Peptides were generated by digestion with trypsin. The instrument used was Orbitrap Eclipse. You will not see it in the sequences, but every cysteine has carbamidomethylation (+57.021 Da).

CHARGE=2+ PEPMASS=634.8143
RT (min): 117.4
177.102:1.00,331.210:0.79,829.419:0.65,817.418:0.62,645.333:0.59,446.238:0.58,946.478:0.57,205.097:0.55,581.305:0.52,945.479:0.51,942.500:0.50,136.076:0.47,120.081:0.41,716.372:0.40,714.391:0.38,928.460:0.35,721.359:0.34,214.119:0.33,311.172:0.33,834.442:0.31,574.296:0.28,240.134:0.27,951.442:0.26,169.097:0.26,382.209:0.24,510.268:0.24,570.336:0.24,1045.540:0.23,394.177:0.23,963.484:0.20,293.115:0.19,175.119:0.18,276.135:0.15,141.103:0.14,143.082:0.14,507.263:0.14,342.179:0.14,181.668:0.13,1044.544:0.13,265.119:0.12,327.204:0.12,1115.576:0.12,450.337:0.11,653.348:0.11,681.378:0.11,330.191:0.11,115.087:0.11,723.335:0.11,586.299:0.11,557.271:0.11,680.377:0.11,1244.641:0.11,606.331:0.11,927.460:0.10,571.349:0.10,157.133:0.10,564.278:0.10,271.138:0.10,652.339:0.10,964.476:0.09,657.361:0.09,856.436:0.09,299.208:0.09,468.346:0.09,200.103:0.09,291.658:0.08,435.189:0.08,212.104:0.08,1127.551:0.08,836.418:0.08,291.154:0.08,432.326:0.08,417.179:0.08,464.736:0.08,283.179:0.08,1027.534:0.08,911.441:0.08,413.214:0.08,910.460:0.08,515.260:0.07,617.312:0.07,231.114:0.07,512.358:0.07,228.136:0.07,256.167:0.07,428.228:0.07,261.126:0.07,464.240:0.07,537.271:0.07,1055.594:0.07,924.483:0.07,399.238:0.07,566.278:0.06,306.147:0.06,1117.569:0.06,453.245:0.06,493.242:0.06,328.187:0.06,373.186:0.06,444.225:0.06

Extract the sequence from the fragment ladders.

Taking the precursor at m/z 634.8143 with its charge of 2+, we get a neutral mass of 1267.614 Da.

The y ions, taken from the C-terminus, build up from water plus a proton (19.018):
y(n) 394.177: +375.159 = a stretch that the mass alone does not identify
y(n) 507.263: +113.086 = L/I
y(n) 606.331: +99.068 = V
y(n) 721.359: +115.028 = D
y(n) 834.442: +113.083 = L/I
y(n) 963.484: +129.042 = E
The last y ion falls 305.14 short of MH+, which corresponds to a stretch that the mass alone does not identify

From the N-terminus, the b series, with one proton (1.007) as its origin:
b2 143.082: +142.075 = perhaps A + A
b3 306.147: +163.065 = Y
b4 435.189: +129.042 = E

From these steps alone: {142.075}YELDVL{375.159}. L stands for leucine or isoleucine, which have the same mass.

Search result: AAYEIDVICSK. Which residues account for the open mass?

142.075 = AA (calculated 142.074)
375.159 = C(+57.02)SK (calculated 375.158)
The peptide's calculated mass is 1267.612 Da.

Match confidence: firm, 99%
Assigned peaks: y7-NH3 (817.418) | y8-H2O isotope (946.478) | y8-H2O (945.479) | immonium Y (136.076) | y6 (721.359) | y7 (834.442) | y3 (394.177) | y8 (963.484) | b2 (143.082) | y4 (507.263) | a2 (115.087) | y5 (606.331) | b4 (435.189) | b4-H2O (417.179) | b3 (306.147)